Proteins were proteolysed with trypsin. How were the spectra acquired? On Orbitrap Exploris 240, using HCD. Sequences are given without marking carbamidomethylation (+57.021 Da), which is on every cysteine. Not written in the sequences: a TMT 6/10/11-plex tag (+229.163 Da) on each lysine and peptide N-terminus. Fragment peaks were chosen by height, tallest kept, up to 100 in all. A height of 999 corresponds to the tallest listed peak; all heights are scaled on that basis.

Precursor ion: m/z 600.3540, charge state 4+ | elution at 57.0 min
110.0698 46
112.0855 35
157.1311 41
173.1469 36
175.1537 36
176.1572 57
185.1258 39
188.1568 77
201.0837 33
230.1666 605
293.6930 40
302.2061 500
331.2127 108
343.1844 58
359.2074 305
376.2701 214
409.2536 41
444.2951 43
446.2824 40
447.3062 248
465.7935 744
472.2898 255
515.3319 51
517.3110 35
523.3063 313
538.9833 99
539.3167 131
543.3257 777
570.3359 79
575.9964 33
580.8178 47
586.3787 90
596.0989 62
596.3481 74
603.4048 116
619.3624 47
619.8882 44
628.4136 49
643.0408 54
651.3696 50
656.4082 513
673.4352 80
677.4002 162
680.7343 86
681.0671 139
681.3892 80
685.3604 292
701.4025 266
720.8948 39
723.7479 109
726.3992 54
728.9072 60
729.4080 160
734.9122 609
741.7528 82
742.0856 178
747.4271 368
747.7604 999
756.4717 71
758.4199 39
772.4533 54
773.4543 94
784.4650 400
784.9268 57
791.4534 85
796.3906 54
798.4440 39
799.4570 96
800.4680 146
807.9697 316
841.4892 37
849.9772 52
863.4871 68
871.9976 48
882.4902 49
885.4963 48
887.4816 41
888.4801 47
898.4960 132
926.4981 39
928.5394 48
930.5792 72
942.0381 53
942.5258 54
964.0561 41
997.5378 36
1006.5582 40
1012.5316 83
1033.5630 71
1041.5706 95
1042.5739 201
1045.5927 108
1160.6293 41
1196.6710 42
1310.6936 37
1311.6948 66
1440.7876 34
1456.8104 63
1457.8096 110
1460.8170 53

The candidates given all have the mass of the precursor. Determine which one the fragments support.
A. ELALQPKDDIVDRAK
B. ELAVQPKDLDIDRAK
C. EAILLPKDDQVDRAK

A, peptide ELALQPKDDIVDRAK. Counting the matched b and y ions gives 29 for A, 15 for B and 15 for C.

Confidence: confident
Ions assigned: b3 543.3257 | y6^2+ 465.7935 | b9^2+ 734.9122 | tag ion 230.1666 | b4 656.4082 | y3^2+ 302.2061 | b5 784.4650 | y10^2+ 807.9697 | y7^2+ 523.3063 | b1 359.2074 | internal-PKDD 685.3604 | y4-NH3 701.4025 | b2 472.2898 | y2 447.3062 | y1 376.2701 | b8^2+ 677.4002 | y5-NH3 800.4680 | y14^3+ 13C 681.0671 | b12^2+ 898.4960 | y10^3+ 13C 539.3167 | y3 603.4048 | a1 331.2127 | y10^3+ 538.9833 | y10-NH3^2+ 799.4570 | y3-NH3 586.3787 | y14^3+ 680.7343 | b10^2+ 791.4534 | internal-PKD 570.3359 | prec-NH3^4+ 13C 596.3481 | y6 930.5792 | a5 756.4717 | y11-NH3^2+ 863.4871 | prec-NH3^4+ 596.0989 | b9-NH3^2+ 726.3992 | y13^3+ 643.0408 | a3 515.3319 | b13^3+ 651.3696 | a4 628.4136 | y12^2+ 928.5394 | y11^2+ 871.9976 | y8^2+ 580.8178 | y12^3+ 619.3624 | b7^2+ 619.8882 | a2 444.2951 | y13^2+ 964.0561 | internal-LA-CO 157.1311 | y5^2+ 409.2536 | y8 1160.6293 | y3-NH3^2+ 293.6930 | internal-PKDDI 798.4440 | internal-LA 185.1258 | R-NH3 immonium 112.0855